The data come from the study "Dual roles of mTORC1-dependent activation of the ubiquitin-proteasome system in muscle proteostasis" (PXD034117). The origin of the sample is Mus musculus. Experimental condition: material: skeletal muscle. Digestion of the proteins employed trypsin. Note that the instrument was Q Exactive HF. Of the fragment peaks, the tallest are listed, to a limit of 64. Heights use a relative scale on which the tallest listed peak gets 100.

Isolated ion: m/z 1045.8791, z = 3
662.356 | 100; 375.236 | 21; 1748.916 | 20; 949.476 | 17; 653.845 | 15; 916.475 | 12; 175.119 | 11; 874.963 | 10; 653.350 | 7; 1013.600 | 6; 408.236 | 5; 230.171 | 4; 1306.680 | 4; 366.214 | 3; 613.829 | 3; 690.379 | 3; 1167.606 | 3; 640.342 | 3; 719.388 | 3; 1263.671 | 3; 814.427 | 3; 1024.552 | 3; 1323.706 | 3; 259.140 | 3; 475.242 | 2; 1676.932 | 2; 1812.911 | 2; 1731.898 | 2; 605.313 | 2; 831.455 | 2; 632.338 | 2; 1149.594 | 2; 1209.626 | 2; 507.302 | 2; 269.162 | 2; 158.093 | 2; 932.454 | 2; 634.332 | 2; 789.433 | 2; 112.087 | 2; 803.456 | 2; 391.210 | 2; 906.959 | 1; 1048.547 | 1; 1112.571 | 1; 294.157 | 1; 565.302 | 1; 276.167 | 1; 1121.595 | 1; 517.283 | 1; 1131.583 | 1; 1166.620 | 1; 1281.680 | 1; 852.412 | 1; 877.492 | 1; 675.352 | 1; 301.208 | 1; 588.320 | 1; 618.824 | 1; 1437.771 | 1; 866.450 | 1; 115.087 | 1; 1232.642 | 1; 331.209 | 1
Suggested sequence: [TMT6plex]-ASEASRPIM[Oxidation]AQNPVDPPGRPEVTDVTR
Estimated confidence: 99%
Next best: none
Theoretical neutral mass: 3134.5982 Da
Share of listed intensity explained: 74%
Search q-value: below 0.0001
From protein: Titin (Ttn, A2ASS6)
Organism: Mus musculus
Observed mass: 3134.615 Da
Fragment matches: 175.12 -> y1, 276.17 -> y2, 375.24 -> y3, 690.38 -> y6, 916.48 -> y8, 565.30 -> y10(2+), 613.83 -> y11(2+), 1323.71 -> y12, 662.36 -> y12(2+), 301.21 -> b1, 517.28 -> b3, 588.32 -> b4, 675.35 -> b5, 831.46 -> b6, 1812.91 -> b15, 906.96 -> b15(2+), 158.09 -> y1-NH3, 259.14 -> y2-NH3, 1112.57 -> y10-NH3, 1209.63 -> y11-NH3, 605.31 -> y11-NH3(2+), 1306.68 -> y12-NH3, 653.35 -> y12-H2O(2+), 653.85 -> y12-NH3(2+), 814.43 -> b6-NH3, 1437.77 -> b12-CH4SO, 1748.92 -> b15-CH4SO, 803.46 -> a6, 408.24 -> internal-PPGR, 634.33 -> internal-PPGRPE, 112.09 -> R-NH3 immonium, 230.17 -> cleaved tag